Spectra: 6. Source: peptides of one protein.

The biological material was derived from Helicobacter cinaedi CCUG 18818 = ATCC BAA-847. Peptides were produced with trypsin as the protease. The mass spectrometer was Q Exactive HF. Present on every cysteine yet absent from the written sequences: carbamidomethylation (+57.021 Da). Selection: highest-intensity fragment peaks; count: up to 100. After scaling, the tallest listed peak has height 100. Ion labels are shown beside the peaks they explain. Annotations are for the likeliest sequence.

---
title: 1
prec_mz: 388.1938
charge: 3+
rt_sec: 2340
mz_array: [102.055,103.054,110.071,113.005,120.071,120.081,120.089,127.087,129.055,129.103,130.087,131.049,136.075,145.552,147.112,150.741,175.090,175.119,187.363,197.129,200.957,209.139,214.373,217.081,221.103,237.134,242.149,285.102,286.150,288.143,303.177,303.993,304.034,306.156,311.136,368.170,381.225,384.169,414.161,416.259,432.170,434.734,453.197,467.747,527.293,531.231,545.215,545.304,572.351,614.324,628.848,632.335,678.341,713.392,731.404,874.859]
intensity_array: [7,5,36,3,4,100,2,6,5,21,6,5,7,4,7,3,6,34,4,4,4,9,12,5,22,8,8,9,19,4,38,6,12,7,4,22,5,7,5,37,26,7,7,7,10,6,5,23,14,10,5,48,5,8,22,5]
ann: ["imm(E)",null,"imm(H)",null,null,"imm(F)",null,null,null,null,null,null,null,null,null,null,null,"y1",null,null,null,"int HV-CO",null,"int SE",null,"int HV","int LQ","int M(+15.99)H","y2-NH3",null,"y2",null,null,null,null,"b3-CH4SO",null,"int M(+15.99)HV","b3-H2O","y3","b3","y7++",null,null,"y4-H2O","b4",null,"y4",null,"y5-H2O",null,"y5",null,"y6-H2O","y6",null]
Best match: FM(+15.99)HVSELQR (confidence 99%)

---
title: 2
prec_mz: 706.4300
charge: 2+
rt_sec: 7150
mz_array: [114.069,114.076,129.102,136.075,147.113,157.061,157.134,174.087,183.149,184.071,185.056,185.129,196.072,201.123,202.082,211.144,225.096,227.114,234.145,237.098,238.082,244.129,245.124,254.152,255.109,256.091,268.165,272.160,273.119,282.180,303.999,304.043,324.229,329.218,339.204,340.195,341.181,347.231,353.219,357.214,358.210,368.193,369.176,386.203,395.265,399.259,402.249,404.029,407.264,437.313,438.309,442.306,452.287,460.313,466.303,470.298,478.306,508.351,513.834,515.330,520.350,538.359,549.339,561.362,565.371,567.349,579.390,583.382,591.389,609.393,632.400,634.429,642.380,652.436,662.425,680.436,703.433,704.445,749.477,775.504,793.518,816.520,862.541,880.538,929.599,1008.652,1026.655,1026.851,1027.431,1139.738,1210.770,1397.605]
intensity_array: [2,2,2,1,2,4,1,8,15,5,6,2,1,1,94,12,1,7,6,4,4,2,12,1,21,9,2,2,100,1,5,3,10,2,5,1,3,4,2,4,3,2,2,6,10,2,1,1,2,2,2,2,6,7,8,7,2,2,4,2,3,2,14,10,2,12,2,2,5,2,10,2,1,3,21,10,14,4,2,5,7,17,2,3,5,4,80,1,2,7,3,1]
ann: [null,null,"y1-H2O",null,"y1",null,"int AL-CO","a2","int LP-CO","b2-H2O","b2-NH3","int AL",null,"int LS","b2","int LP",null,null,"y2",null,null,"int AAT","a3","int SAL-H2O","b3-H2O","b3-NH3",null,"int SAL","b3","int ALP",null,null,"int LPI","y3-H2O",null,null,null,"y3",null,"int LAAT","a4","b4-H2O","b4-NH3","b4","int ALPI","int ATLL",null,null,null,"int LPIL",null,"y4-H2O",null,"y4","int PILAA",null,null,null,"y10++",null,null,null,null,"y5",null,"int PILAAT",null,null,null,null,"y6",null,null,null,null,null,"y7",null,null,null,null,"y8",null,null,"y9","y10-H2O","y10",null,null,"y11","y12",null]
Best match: NSALPILAATLLSK (confidence 99%)

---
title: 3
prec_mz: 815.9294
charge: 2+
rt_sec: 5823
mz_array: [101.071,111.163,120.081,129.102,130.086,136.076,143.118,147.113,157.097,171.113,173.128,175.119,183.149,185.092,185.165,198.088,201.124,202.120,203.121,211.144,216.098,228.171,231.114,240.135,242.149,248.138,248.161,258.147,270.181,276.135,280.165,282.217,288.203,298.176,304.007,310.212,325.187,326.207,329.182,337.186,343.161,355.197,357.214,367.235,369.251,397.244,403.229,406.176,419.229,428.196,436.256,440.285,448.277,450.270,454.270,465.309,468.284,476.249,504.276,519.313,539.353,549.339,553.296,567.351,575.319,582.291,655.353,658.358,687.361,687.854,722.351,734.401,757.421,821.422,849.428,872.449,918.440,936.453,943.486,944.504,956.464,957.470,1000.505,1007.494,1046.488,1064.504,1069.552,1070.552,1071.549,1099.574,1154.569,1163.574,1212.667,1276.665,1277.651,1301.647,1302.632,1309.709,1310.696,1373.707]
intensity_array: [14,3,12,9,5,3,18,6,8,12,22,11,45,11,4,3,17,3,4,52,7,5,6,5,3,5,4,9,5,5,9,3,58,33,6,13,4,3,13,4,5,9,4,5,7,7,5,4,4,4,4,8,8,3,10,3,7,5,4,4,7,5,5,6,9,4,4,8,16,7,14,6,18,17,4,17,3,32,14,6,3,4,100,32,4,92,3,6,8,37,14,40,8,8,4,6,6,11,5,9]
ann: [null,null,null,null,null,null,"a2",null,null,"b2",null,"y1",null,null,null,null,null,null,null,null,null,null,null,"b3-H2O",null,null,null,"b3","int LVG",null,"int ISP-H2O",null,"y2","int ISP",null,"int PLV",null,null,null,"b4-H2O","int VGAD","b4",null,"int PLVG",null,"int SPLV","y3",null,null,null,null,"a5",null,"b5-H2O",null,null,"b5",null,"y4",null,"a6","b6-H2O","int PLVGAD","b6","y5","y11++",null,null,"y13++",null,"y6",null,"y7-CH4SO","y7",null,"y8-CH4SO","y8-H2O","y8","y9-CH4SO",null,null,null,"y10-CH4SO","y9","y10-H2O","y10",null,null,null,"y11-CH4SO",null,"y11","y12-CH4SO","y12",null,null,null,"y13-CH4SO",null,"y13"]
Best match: GISPLVGADVM(+15.99)ATDLR (confidence 99%)
Probable second peptide in the scan: SLQFFASDNTASLTK (2+), giving 147.113 y1; 201.124 b2; 248.161 y2; 329.182 b3; 448.277 y4; 476.249 b4; 519.313 y5; 734.401 y7; 849.428 y8; 1154.569 y11; 1301.647 y12

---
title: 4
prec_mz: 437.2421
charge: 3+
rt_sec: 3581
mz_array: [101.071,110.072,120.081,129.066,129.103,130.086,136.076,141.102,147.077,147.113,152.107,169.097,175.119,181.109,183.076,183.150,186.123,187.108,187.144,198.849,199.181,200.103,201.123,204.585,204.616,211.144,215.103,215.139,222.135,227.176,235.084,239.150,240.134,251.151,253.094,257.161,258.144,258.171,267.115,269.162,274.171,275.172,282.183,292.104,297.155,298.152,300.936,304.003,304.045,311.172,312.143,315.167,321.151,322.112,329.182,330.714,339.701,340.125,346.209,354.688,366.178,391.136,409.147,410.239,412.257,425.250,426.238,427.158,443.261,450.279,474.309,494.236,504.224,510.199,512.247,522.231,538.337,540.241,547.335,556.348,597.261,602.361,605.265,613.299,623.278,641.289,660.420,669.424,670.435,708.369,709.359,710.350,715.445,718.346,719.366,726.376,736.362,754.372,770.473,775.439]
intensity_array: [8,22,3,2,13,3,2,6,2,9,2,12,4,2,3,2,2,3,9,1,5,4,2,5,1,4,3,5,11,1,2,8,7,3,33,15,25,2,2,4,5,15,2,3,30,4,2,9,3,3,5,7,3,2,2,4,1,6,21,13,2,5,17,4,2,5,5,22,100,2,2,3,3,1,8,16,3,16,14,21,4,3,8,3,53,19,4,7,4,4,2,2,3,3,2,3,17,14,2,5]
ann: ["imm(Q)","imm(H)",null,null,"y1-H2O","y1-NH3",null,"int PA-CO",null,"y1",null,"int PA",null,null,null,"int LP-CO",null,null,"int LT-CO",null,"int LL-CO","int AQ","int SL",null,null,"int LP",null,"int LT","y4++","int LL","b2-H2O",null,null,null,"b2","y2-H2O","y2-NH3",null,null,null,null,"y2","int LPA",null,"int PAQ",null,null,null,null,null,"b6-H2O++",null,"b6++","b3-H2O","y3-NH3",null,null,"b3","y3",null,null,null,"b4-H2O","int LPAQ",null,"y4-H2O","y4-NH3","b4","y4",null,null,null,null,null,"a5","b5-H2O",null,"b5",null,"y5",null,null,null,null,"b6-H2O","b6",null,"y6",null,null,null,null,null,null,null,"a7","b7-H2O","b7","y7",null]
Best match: HDSSLTLLPAQK (confidence 99%)

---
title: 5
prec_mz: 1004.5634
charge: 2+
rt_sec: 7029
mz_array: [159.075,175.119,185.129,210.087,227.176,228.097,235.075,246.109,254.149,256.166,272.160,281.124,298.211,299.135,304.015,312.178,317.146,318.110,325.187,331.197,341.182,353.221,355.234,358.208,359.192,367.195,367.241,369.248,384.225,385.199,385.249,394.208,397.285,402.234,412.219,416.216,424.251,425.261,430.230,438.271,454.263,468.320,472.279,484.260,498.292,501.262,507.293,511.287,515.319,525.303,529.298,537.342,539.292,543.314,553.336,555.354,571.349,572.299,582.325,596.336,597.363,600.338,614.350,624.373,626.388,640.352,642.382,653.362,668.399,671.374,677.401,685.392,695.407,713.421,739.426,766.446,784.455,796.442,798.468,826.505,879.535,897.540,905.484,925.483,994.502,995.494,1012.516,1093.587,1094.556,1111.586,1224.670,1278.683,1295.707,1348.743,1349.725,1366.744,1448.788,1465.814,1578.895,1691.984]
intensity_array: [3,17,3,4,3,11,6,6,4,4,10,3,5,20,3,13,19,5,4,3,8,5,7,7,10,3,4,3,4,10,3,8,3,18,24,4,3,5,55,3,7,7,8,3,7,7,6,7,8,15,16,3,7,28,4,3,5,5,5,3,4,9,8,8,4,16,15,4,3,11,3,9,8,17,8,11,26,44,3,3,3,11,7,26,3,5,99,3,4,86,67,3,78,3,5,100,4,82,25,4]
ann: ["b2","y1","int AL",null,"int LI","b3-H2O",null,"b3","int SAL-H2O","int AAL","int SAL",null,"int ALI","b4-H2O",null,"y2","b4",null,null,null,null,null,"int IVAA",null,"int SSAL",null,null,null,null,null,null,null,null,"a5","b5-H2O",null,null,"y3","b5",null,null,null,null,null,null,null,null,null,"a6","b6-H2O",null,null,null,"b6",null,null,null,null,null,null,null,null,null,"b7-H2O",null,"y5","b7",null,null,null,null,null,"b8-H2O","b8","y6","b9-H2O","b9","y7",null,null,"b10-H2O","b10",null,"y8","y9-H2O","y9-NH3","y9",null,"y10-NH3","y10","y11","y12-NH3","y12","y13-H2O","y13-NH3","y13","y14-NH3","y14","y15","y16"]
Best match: ASSALIVAALVSEGVTNIHR (confidence 99%)

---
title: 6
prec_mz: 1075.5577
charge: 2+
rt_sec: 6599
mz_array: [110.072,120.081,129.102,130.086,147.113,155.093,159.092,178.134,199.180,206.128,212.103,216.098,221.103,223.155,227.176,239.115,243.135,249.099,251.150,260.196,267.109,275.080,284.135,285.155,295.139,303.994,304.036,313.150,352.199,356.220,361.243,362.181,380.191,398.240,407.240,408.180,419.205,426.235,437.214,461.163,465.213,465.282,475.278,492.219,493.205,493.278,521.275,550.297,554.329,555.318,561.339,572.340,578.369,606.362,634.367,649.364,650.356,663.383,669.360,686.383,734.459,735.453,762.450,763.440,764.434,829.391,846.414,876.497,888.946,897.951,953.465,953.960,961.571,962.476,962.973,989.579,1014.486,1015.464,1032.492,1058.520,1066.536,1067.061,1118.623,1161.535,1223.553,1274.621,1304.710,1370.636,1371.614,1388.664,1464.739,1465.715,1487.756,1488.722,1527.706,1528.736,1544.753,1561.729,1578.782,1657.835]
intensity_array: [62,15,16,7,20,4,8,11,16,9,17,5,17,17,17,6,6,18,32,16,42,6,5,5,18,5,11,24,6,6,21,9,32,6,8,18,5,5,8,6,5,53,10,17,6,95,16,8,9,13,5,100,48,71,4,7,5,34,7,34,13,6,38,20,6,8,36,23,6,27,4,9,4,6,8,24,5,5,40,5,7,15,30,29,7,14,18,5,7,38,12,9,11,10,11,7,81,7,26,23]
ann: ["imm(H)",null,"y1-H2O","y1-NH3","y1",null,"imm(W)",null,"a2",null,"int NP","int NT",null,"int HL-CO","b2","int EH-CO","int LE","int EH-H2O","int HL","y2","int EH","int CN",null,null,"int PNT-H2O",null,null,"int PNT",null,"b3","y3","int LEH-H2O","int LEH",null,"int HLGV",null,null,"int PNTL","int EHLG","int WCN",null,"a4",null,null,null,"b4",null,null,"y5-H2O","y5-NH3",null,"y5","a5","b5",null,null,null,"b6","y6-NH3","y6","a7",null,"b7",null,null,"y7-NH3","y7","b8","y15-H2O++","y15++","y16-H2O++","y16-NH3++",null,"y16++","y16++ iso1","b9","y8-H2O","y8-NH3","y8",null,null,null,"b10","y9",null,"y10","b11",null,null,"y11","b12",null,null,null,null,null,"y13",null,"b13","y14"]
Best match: LLEHLGVNLEWCNPNTLK (confidence 99%)

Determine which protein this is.
UDP-N-acetylglucosamine 1-carboxyvinyltransferase (murA, A0AAI8MMJ4).

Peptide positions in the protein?
NSALPILAATLLSK (23-36), LLEHLGVNLEWCNPNTLK (56-73), HDSSLTLLPAQK (280-291), FMHVSELQR (335-343), GISPLVGADVMATDLR (359-374), ASSALIVAALVSEGVTNIHR (375-394).

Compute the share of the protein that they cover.
The peptides include 89 of the 421 residues of the protein (21%).